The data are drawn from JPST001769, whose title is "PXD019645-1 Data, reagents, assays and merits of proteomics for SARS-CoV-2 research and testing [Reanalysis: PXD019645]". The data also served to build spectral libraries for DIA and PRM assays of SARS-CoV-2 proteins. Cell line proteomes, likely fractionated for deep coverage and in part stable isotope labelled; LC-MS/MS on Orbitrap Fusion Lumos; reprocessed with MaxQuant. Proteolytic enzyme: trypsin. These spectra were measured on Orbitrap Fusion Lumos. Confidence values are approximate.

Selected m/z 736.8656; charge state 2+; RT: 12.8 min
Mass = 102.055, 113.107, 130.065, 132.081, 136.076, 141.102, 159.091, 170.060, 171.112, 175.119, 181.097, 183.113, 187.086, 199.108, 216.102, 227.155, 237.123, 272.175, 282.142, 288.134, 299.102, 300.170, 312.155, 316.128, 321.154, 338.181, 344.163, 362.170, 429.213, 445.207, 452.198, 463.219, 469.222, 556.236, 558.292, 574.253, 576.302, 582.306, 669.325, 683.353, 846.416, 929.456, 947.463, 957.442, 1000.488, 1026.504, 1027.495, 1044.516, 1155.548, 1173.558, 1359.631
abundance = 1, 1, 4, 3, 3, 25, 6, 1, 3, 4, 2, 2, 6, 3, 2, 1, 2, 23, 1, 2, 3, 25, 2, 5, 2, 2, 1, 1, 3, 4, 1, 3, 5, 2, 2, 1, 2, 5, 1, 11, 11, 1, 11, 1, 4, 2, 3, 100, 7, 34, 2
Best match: IWEPTYTIMYR
How sure: almost certain, 99%
Mods: none; Monoisotopic mass: 1471.7170 Da; Intensity explained: 80%; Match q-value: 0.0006
Peak annotations:
175.119	y1
338.181	y2
469.222	y3
582.306	y4
683.353	y5
846.416	y6
947.463	y7
1044.516	y8
1173.558	y9
1359.631	y10
300.170	b2
429.213	b3
321.154	y2-NH3
452.198	y3-NH3
929.456	y7-H2O
1026.504	y8-H2O
1027.495	y8-NH3
1155.548	y9-H2O
272.175	a2
171.112	PT-CO internal
181.097	PT-H2O internal
199.108	PT internal
288.134	WE-CO internal
316.128	WE internal
362.170	PTY internal
463.219	PTYT internal
576.302	PTYTI internal
102.055	Imm-E
136.076	Imm-Y
159.091	Imm-W